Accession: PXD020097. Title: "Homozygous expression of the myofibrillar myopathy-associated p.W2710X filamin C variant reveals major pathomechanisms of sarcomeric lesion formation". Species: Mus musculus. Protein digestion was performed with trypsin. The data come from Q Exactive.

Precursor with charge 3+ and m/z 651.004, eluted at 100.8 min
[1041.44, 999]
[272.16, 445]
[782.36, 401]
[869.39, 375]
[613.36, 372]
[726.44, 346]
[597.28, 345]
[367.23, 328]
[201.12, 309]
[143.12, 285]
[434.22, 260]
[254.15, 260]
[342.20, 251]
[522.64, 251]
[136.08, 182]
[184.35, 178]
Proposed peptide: [Carbamidomethyl]-LTILDLALGDSGQYVC[Carbamidomethyl]R
Estimated probability: 75%
Explained peaks:
  136.08 imm Y
  143.12 a1
  254.15 b2-H2O
  272.16 b2
  342.20 internal ILD
  367.23 b3-H2O
  434.22 y3
  597.28 y4
  613.36 b5
  726.44 b6
  782.36 y6
  869.39 y7
  1041.44 y9